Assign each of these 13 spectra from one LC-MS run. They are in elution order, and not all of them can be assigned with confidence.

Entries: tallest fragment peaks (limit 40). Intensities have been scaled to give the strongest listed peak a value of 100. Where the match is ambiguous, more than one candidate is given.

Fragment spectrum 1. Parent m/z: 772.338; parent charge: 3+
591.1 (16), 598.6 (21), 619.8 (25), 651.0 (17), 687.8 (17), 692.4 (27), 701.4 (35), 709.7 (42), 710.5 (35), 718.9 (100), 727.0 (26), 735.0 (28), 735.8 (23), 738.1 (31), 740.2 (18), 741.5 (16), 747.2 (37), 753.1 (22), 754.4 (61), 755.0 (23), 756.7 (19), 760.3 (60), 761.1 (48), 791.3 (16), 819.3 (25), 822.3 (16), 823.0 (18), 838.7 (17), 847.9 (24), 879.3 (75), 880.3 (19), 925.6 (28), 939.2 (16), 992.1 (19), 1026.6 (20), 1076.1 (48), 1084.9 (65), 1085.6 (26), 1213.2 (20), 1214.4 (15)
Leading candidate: unknown

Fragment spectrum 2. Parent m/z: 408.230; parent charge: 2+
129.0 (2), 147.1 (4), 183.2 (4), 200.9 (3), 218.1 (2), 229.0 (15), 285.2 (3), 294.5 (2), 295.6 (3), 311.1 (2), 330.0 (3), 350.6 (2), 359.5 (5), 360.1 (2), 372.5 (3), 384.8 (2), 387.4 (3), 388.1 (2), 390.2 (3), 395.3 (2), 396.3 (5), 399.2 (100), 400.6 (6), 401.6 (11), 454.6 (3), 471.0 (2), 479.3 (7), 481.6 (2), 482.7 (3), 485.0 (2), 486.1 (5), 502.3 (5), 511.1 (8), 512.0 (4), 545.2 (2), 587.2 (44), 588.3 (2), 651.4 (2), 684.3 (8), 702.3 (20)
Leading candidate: IDTPIEK (possible, 55%); anything else (possible, 45%)
Explained peaks:
129.0 y1-18
147.1 y1
200.9 a2
229.0 b2
399.2 p-18^2+
486.1 y4
587.2 y5
588.3 y5 13C
684.3 y6-18
702.3 y6

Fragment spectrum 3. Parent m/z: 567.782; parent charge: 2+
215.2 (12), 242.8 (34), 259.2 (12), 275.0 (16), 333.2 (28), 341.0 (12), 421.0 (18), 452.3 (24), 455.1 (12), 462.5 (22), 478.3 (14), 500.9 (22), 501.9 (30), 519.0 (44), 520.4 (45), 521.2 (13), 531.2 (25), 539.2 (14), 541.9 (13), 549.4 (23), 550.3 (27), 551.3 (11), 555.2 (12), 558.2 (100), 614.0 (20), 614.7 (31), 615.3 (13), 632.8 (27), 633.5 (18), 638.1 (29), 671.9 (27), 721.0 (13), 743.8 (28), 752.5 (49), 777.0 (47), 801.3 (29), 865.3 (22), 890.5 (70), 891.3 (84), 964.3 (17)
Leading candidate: VAVLNC[+57.0215]DSTR (probable, 90%)
Calculated mass: 1133.5499 Da | Protein: Glycosyl hydrolase family 98 putative carbohydrate binding module (Amuc_1438, B2UKY7) | Taxon: Akkermansia muciniphila
Explained peaks:
259.2 y2-17
478.3 y4
638.1 y5
752.5 y6
865.3 y7
964.3 y8

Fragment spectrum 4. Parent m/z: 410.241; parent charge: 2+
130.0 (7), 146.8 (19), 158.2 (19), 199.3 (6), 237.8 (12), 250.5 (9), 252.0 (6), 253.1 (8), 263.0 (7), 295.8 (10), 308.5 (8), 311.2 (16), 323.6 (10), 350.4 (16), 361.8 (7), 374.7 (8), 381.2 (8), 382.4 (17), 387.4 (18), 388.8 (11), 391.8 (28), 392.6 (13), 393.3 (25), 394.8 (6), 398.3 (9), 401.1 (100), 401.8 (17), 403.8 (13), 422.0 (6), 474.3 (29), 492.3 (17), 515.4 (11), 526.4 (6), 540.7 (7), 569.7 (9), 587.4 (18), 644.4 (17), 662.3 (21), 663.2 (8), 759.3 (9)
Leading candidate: no reliable match

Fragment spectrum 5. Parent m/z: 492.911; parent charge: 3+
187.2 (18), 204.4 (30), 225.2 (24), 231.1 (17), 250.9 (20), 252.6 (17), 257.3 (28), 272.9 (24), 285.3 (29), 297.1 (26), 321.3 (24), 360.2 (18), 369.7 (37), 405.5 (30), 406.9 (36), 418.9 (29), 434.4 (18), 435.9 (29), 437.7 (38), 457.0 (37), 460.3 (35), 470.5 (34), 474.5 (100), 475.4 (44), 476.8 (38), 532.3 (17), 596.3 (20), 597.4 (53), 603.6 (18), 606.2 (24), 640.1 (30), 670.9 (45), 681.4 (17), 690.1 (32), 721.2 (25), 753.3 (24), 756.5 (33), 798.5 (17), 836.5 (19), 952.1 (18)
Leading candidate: no confident match

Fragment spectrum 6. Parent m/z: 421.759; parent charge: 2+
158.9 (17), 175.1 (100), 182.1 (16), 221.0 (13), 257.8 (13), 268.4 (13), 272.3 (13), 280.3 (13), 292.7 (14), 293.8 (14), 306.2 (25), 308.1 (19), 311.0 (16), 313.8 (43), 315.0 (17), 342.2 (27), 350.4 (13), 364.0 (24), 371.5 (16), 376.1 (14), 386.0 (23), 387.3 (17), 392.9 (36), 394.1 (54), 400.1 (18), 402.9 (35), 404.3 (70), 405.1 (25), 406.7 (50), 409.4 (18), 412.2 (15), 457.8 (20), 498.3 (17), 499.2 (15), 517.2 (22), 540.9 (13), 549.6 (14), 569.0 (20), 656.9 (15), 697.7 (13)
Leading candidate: no confident match

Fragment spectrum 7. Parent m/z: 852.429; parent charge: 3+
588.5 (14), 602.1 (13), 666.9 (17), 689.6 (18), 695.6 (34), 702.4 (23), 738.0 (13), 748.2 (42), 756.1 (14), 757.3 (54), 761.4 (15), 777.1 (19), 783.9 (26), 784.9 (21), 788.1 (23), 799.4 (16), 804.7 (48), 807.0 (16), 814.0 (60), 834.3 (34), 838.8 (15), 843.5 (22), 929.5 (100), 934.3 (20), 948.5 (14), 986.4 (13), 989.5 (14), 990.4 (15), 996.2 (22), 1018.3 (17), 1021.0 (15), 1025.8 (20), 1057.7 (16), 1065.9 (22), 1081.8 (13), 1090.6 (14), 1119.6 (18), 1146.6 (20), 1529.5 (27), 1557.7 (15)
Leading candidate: EIYVFKVPGTESYLPGDINNDGK (probable, 90%)
Calculated mass: 2554.2591 Da | Protein: Glycoside hydrolase family 31 (Amuc_1008, B2UQU9) | Taxon: Akkermansia muciniphila
Explained peaks:
666.9 b12-18^2+
702.4 y13-18^2+
757.3 b13^2+
814.0 b14^2+
838.8 y16^2+
929.5 y9
948.5 b17^2+ or a8
996.2 b18-18^2+
1025.8 y19^2+

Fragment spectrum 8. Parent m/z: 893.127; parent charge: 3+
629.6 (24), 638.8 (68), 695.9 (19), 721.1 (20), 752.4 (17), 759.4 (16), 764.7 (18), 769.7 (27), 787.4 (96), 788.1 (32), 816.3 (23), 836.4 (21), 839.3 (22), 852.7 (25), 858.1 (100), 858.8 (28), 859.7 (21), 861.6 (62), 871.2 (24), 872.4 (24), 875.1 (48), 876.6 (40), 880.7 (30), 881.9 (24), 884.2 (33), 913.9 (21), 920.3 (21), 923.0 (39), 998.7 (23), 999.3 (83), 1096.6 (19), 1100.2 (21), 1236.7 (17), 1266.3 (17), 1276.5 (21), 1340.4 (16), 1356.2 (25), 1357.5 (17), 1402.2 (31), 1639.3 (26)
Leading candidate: unassigned

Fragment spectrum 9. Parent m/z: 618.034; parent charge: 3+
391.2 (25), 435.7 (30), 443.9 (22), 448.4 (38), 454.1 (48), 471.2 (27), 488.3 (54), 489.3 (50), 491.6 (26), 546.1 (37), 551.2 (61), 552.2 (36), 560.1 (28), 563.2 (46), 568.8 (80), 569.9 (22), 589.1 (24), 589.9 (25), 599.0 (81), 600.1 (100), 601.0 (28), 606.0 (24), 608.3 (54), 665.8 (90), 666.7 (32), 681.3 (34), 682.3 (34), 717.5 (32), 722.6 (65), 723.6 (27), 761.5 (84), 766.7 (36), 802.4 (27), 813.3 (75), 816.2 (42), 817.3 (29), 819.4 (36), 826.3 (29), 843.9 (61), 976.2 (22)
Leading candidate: unassigned

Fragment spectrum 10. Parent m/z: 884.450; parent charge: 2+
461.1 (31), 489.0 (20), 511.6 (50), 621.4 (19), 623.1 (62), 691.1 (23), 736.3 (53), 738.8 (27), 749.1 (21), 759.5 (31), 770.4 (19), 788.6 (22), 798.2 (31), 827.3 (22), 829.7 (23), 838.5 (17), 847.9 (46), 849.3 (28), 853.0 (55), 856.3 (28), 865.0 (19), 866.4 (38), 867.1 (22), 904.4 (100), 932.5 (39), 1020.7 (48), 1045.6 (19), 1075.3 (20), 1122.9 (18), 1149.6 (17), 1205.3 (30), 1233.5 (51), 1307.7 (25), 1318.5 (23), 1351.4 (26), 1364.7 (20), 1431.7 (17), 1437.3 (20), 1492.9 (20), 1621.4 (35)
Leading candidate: MLSEDFISSIIQQEK (possible, 60%); anything else (possible, 40%)
Explained peaks:
461.1 b4
827.3 y7-18
932.5 y8
1045.6 y9
1307.7 y11
1364.7 b12
1492.9 b13

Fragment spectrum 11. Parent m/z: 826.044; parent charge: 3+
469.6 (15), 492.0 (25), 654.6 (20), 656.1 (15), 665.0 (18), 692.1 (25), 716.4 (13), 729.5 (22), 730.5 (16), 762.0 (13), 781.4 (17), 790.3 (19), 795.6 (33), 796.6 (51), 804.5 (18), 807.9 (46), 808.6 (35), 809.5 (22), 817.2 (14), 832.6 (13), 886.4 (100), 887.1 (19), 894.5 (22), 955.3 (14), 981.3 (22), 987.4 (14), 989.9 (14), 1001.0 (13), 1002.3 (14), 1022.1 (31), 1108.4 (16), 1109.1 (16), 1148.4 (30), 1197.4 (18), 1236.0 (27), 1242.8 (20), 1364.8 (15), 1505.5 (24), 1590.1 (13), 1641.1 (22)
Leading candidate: ADDDKEPPILFSFDPDPEWSR (likely, 75%); anything else (unlikely, 25%)
Explained peaks:
665.0 b12^2+
692.1 y11^2+
729.5 b13-18^2+
795.6 b14^2+
886.4 y7
981.3 b9
1108.4 b19^2+
1148.4 y9

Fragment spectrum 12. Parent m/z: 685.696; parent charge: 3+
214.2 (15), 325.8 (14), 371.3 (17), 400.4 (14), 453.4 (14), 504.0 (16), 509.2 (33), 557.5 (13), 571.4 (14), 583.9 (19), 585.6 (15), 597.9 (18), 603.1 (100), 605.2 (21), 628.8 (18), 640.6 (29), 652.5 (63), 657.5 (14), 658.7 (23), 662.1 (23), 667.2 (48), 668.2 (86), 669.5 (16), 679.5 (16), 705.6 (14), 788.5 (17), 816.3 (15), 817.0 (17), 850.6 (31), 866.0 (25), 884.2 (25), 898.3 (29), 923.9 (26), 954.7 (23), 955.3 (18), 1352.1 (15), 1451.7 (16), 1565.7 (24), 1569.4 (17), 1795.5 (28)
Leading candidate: FLETSIADASVAVAQEYIK (possible, 60%); anything else (possible, 40%)
Explained peaks:
509.2 b10-18^2+
603.1 b12^2+
652.5 b13^2+
679.5 b14-18^2+
817.0 b16^2+
850.6 y7
898.3 y17^2+ or b17^2+
954.7 y18^2+
955.3 b18^2+

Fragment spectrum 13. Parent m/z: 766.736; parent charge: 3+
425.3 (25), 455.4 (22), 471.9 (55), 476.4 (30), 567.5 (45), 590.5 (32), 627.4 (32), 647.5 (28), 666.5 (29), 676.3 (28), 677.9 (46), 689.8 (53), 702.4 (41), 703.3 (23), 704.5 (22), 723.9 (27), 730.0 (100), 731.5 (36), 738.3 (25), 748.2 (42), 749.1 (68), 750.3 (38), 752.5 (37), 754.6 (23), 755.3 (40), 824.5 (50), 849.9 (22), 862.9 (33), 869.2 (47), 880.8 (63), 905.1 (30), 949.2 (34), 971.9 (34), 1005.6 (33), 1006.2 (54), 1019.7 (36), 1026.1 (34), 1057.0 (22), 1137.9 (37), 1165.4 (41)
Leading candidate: LAGRGTPVPSVEENLEQM[+15.9949]ARK (unlikely, 35%); anything else (likely, 65%)
Explained peaks:
425.3 b9^2+
455.4 b5
647.5 b13^2+
752.5 b8
1005.6 y8

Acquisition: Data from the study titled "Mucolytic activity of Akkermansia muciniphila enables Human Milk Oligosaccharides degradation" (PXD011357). Taxon: Akkermansia muciniphila ATCC BAA-835. Cell pellets lysed in SDS/DTT buffer by sonication; 40 µg protein run on a Bis-Tris gel, each lane cut into 3 slices, in-gel trypsin digestion; nLC-MS/MS on LTQ-Orbitrap XL, MaxQuant label-free quantification. The sample: strain: Muc T (ATCC BAA-835); material: cells; genotype: wild type; medium: basal medium with 0.5% purified mucin; time: 15 h. The protease here was trypsin. Fragmentation method: CID. Fragment m/z values are accurate only to about 0.5.